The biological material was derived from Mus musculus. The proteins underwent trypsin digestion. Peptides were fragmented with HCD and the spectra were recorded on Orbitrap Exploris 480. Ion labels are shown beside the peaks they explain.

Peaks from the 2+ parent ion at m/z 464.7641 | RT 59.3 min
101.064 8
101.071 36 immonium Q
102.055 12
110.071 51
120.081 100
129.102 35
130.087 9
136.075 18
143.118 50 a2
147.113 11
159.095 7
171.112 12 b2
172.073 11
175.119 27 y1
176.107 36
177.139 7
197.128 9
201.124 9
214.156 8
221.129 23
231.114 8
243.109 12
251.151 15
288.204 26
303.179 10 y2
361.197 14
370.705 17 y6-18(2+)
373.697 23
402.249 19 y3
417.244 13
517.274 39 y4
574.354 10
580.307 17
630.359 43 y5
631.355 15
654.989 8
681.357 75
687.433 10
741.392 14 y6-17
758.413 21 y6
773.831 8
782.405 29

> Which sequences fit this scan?
#1 GLQLDVQR (confidence 99%)

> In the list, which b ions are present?
b2.

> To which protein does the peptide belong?
Protein MTSS 1 (Mtss1, Q8R1S4), residues 490 to 497.

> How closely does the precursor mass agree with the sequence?
Expected m/z 464.7642; deviation -0.1 ppm.